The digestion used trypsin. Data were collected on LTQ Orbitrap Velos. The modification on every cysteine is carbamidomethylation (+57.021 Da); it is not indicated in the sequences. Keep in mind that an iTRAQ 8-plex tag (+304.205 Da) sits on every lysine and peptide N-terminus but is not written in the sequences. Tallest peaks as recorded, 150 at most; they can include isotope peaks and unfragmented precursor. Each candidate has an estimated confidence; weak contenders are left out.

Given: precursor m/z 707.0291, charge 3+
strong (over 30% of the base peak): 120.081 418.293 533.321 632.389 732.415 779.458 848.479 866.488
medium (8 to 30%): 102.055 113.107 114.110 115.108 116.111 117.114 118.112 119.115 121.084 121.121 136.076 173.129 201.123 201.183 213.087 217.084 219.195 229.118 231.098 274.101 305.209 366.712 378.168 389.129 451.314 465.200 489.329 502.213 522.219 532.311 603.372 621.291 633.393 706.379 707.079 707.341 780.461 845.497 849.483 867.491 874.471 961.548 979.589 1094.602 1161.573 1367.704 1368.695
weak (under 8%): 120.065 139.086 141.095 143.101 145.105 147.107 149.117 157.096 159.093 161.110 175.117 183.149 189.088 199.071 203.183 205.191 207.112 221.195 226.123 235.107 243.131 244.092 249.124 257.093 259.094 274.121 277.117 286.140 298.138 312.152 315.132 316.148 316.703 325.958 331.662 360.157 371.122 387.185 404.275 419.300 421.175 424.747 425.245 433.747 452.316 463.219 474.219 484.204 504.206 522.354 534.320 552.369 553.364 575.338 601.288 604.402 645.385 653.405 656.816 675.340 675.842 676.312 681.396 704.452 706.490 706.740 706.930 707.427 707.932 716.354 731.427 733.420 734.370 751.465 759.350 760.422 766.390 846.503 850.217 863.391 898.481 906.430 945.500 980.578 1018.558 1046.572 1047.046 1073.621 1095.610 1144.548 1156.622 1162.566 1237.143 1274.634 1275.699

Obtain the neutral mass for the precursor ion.
(m/z − 1.00728) × 3 = 2118.065 Da.

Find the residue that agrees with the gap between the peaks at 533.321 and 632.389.
The residue matching the gap of 99.068 is valine (V), residue mass 99.068.

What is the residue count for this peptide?
It has 17 residues.

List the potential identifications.
IDVFSIDTGDIVGSFET, 99%

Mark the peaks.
[(418.293, "b1"), (533.321, "b2"), (632.389, "b3"), (779.458, "b4"), (866.488, "b5"), (1094.602, "b7"), (1367.704, "b10"), (102.055, "y1-H2O"), (231.098, "y2-H2O"), (378.168, "y3-H2O"), (465.200, "y4-H2O"), (522.219, "y5-H2O"), (621.291, "y6-H2O"), (734.370, "y7-H2O"), (848.479, "b5-H2O"), (604.402, "a3"), (751.465, "a4"), (157.096, "int VG"), (173.129, "int SI-CO"), (201.123, "int SI"), (207.112, "int FS-CO"), (229.118, "int ID"), (235.107, "int FS"), (249.124, "int FE-CO"), (274.101, "int DTG"), (277.117, "int FE"), (286.140, "int GDI"), (298.138, "int SID-H2O"), (316.148, "int SID"), (387.185, "int IDTG"), (389.129, "int DTGD"), (463.219, "int FSID"), (305.209, "intact tag"), (113.107, "tag reporter"), (114.110, "tag reporter"), (115.108, "tag reporter"), (116.111, "tag reporter"), (117.114, "tag reporter"), (118.112, "tag reporter"), (119.115, "tag reporter"), (121.121, "tag reporter"), (419.300, "b1 isotope"), (534.320, "b2 isotope"), (633.393, "b3 isotope"), (780.461, "b4 isotope"), (849.483, "b5-H2O isotope"), (867.491, "b5 isotope"), (1095.610, "b7 isotope")]

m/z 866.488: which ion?
That peak, m/z 866.488, is b5: the first 5 residues (IDVFS), charge 1+.

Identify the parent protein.
Iron starvation induced protein (ISIP1, B7GA90), residues 106 to 122.

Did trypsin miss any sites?
Zero missed sites.

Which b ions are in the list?
b1, b2, b3, b4, b5, b7 and b10.